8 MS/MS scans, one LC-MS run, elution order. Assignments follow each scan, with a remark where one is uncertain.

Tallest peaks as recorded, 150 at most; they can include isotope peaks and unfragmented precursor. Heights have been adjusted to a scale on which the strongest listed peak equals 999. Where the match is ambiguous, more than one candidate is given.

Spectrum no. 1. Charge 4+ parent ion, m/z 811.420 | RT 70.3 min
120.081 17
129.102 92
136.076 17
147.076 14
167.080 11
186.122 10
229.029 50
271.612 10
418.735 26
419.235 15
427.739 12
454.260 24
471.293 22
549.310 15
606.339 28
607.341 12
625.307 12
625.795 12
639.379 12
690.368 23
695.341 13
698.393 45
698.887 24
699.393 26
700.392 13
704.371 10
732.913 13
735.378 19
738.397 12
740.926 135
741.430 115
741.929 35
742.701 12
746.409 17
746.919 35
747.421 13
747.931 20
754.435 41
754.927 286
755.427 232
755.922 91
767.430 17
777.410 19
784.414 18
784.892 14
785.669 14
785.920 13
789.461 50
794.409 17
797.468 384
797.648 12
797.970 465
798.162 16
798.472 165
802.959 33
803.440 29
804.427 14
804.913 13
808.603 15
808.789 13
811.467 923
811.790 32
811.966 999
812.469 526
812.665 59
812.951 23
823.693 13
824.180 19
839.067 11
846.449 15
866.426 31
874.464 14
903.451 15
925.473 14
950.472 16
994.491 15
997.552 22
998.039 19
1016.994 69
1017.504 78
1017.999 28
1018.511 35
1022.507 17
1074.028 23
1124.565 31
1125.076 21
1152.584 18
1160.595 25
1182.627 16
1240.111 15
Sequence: K[Carbamidomethyl]TALPAQSAATLPARTQETPSAQMEGFLNR
Est. probability: 0.15
Other candidates: [Carbamidomethyl]-KTALPAQSAATLPARTQETPSAQMEGFLNR (0.10)
These differ only in where the modification sits.
Fragment annotation, assuming the first:
ion	m/z
imm. F	120.081
b8-H2O^2	418.735
b8-H2O^2+i	419.235
b8^2	427.739
b4-NH3	454.260
b4	471.293
y4	549.310
y5	606.339
y5+i	607.341
y11^2	625.307
b6	639.379
y6	735.378
b7	767.430
y7	866.426
y8	994.491
b19^2	997.552
y18^2	1016.994
y18^2+i	1017.504
y18^2+2i	1017.999

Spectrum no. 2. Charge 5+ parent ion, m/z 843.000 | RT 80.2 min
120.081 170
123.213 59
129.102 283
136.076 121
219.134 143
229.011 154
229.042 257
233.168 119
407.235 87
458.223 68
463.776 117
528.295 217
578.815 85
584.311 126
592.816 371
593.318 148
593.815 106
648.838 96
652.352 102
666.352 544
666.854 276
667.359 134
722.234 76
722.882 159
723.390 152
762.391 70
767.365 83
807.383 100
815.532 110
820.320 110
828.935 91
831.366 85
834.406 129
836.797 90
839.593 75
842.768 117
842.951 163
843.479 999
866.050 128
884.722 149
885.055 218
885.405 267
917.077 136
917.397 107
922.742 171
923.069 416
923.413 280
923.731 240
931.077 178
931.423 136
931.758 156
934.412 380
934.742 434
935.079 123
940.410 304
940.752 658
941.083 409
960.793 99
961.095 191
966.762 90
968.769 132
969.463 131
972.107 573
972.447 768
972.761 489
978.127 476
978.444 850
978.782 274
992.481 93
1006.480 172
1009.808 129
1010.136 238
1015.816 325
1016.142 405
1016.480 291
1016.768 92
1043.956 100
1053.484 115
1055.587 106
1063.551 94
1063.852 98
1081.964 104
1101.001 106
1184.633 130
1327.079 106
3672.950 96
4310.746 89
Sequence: KTNRLAELEEFINGPNNAHIQQVGDRC[Carbamidomethyl]YDEKMYDAA picked at isotope +1
Est. probability: 0.30
Other candidates: KTNRLAELEEFINGPN[Deamidated]NAHIQQVGDRC[Carbamidomethyl]YDEKMYDAA (0.10); KTNRLAELEEFINGPNN[Deamidated]AHIQQVGDRC[Carbamidomethyl]YDEKMYDAA (0.10)
A deamidated peptide is hard to tell from a heavier isotope of the unmodified one.
Fragment annotation, assuming the first:
ion	m/z
imm. F	120.081
imm. Y	136.076
b7^2	407.235
b8^2	463.776
b9^2	528.295
b10-NH3^2	584.311
b10^2	592.816
b10^2+i	593.318
b10^2+2i	593.815
b11^2	666.352
b11^2+i	666.854
b11^2+2i	667.359
b12^2	722.882
b12^2+i	723.390
y23^3	884.722
y23^3+i	885.055
y24^3	922.742
y24^3+i	923.069
b9	1055.587
b10	1184.633

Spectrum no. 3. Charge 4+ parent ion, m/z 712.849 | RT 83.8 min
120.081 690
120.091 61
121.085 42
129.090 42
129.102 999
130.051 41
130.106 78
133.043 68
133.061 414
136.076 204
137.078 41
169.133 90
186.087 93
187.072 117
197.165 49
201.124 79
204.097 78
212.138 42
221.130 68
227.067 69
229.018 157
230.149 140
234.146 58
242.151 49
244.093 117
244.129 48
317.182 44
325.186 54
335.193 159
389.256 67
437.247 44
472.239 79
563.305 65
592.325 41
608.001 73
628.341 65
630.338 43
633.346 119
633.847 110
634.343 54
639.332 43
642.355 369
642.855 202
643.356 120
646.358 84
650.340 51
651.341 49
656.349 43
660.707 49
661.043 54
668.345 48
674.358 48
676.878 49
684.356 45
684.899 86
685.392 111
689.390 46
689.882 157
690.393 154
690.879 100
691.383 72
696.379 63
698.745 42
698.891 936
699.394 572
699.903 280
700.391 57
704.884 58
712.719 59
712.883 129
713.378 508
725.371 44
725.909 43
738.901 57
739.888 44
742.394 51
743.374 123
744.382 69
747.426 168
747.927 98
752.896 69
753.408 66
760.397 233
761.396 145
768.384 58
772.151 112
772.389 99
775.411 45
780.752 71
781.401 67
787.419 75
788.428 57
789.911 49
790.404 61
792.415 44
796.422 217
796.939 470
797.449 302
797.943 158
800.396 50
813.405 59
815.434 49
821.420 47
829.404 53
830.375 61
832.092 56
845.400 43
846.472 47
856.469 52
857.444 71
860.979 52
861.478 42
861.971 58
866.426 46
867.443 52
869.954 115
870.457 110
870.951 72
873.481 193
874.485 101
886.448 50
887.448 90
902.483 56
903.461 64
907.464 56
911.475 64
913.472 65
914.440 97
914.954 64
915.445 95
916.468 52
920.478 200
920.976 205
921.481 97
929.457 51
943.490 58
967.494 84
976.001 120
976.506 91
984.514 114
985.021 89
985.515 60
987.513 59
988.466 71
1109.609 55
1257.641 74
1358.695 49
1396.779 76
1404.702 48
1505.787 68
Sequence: KFIQENIFGIC[Carbamidomethyl]PHMTEDNKDLIQG picked at isotope +1
Est. probability: 0.80
Other candidates: KFIQENIFGIC[Carbamidomethyl]PHMTEDN[Deamidated]KDLIQG (0.05)
A deamidated peptide is hard to tell from a heavier isotope of the unmodified one.
From protein: Protein disulfide-isomerase A3 (PDIA3, P30101)
Fragment annotation, assuming the first:
ion	m/z
imm. F	120.081
imm. F+i	121.085
imm. C(cam)	133.043
y2-H2O	186.087
y2-NH3	187.072
y2	204.097
y3	317.182
b3	389.256
b7^2	437.247
b5-H2O	628.341
b5	646.358
b6-H2O	742.394
b6-NH3	743.374
b6-NH3+i	744.382
b6	760.397
b6+i	761.396
b19^3	768.384
y7	787.419
y7+i	788.428
b7-NH3	856.469
b7	873.481
b7+i	874.485
y16^2	914.440

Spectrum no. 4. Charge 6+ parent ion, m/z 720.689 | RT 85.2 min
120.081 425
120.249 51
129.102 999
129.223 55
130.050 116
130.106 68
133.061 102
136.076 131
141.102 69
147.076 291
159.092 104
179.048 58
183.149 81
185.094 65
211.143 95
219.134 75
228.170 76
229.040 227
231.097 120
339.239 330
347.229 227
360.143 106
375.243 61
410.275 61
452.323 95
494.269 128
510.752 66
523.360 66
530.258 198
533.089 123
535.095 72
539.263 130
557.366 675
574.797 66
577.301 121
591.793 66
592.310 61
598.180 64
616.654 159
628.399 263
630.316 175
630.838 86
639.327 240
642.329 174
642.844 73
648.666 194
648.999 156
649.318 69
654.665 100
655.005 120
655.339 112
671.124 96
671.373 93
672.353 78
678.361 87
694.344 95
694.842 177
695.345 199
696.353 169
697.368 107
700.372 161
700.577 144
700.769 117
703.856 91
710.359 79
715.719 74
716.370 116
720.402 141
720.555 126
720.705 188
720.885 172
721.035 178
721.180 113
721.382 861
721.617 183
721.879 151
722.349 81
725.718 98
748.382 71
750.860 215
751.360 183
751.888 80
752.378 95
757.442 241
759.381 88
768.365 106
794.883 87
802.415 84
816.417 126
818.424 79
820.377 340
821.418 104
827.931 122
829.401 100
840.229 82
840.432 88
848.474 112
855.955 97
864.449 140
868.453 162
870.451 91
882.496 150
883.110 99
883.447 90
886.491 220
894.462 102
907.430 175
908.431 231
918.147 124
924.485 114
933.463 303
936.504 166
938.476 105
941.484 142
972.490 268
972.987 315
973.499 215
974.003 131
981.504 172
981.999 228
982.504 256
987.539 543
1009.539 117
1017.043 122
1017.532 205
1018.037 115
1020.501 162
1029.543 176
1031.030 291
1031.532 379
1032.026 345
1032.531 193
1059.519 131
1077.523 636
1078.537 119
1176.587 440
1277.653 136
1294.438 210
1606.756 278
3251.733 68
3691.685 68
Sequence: KVWGSIKGLTEGLHGFHVHEFGDNTAGC[Carbamidomethyl]TSAGPHFNPLSR picked at isotope +1
Est. probability: 0.55
Fragment annotation:
ion	m/z
imm. F	120.081
imm. W	159.092
b2-NH3	211.143
b2	228.170
y11^2	591.793
y12^2	642.329
b6	671.373
y6-NH3	716.370
y13^2	722.349
y14^2	750.860
y14^2+i	751.360
b16^2	855.955
y7	870.451
b17^2	924.485

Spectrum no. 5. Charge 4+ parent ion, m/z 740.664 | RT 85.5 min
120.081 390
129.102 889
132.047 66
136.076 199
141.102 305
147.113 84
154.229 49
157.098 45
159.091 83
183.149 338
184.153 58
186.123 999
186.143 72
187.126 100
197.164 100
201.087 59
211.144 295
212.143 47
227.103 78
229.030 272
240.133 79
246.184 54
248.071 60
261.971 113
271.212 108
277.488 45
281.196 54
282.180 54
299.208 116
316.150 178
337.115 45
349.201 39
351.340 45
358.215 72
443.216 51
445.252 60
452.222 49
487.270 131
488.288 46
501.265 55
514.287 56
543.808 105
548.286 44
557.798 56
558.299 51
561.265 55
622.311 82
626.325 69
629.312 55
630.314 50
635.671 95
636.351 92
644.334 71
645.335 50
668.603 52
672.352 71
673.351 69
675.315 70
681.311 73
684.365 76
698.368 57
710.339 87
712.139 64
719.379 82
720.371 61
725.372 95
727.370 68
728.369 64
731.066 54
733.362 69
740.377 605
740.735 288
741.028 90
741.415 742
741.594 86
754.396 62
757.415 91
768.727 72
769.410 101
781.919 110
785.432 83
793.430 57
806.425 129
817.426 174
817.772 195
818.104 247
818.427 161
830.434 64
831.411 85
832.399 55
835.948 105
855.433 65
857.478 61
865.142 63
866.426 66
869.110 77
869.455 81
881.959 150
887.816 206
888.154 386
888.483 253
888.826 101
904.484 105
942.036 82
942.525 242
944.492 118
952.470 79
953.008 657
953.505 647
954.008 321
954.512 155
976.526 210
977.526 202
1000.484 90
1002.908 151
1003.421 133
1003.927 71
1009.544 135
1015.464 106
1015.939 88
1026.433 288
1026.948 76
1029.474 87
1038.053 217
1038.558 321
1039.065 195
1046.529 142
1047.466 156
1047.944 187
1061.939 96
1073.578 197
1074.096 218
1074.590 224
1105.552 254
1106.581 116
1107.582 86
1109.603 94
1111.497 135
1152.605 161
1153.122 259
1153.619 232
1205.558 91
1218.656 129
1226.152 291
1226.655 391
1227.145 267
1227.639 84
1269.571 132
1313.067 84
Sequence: K[Carbamidomethyl]IPIFSAAGLPHNEIAAQIC[Carbamidomethyl]RQAGLVK
Est. probability: 0.35
Fragment annotation:
ion	m/z
imm. F	120.081
y1-H2O	129.102
b2-H2O^2	141.102
y1	147.113
y2	246.184
a2	271.212
b2-H2O	281.196
b2-NH3	282.180
b2	299.208
y9-NH3^2	514.287
y17^3	635.671
y23^3	817.772
y23^3+i	818.104
y15^2	835.948
y25^3	887.816
y25^3+i	888.154
y25^3+2i	888.483
y16^2	904.484
b9	942.525
y17-NH3^2	944.492
y17^2	953.008
y17^2+i	953.505
y17^2+2i	954.008
y17^2+3i	954.512
y18^2	1009.544
y19^2	1038.053
y19^2+i	1038.558
y19^2+2i	1039.065
y20^2	1073.578
y22^2	1152.605
y23^2	1226.152
y23^2+i	1226.655

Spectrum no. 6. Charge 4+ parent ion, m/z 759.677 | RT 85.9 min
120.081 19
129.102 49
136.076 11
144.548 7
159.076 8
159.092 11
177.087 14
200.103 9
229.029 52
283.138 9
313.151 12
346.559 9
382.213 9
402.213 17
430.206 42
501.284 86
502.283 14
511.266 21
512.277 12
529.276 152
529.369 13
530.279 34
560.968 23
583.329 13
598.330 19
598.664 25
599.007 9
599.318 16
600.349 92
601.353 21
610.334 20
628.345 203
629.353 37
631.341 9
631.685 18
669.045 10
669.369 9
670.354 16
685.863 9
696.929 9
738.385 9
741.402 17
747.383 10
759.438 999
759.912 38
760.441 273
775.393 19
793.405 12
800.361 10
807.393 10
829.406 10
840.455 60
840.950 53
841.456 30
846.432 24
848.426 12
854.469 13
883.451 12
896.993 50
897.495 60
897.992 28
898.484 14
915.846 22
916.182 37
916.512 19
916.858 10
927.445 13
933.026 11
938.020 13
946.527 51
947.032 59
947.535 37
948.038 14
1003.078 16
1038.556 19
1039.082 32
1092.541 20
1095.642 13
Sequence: KNWVKELQRQASPNIVIALAGNKADLAS picked at isotope +1
Est. probability: 0.90
Molecular formula: C134H224N40O40
Calculated mass: 3033.6724 Da
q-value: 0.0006
From protein: Ras-related protein Rab-5C (RAB5C, P51148)
Stretches of unproven order: K1-N14, A18-L19, G21-D25, A27-S28
Fragment annotation:
ion	m/z
y2-H2O	159.076
imm. W	159.092
y2	177.087
b4-NH3	511.266
b9-NH3^2	583.329
b15^3	598.330
b15^3+i	598.664
b17^3	669.045
y8	775.393
y9-NH3	829.406
b14^2	840.455
b14^2+i	840.950
b14^2+2i	841.456
y9	846.432
y18-NH3^2	854.469
b15^2	896.993
b15^2+i	897.495
b15^2+2i	897.992
b25^3	915.846
b25^3+i	916.182
b25^3+2i	916.512
b16-NH3^2	938.020
b16^2	946.527
b16^2+i	947.032
b16^2+2i	947.535
b16^2+3i	948.038
b17^2	1003.078

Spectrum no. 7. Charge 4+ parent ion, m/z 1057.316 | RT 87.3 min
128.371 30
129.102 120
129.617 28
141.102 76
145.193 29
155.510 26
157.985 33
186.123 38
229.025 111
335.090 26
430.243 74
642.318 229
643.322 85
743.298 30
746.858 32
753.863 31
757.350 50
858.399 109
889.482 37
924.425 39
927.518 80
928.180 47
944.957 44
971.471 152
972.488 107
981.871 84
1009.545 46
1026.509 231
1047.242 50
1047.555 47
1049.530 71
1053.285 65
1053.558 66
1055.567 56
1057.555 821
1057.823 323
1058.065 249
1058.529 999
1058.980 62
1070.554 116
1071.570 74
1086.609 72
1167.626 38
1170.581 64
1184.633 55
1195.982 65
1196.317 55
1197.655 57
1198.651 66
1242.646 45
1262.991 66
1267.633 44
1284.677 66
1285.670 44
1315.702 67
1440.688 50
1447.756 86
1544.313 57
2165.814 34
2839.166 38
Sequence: no confident match

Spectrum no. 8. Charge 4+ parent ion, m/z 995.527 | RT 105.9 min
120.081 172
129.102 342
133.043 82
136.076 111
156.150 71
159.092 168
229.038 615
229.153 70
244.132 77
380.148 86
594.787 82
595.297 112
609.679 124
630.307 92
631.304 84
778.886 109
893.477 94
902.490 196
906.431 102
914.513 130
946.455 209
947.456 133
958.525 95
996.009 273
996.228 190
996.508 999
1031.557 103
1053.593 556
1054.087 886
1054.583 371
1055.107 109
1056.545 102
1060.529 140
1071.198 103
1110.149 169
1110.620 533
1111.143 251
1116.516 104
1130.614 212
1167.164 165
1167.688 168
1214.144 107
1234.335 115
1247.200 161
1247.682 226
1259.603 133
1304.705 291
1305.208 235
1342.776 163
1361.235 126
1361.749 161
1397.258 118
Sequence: KDGNASGTTLLEALDC[Carbamidomethyl]ILPPTRPTDKPLRLPLQ[Deamidated]DVY
Est. probability: 0.45
Other candidates: KDGN[Deamidated]ASGTTLLEALDC[Carbamidomethyl]ILPPTRPTDKPLRLPLQDVY (0.05)
These differ only in where the modification sits.
Fragment annotation, assuming the first:
ion	m/z
imm. C(cam)	133.043
imm. Y	136.076
b2	244.132
y18^2	1054.087
y18^2+i	1054.583
y19^2	1110.620
y20^2	1167.164
y21^2	1247.200
y22^2	1304.705
y22^2+i	1305.208
y11	1342.776
y23^2	1361.235
y23^2+i	1361.749

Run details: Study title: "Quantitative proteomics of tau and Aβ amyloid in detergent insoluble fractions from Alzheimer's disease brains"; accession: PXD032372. The sample is from Homo sapiens. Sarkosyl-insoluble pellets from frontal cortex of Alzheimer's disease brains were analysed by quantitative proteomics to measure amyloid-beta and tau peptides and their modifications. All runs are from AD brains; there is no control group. Recorded for this sample: material: frontal cortex; clinical group: Alzheimer's disease. Enzymatic digestion was performed using Lys-N. The measurements used Orbitrap Eclipse as the mass spectrometer and HCD for fragmentation.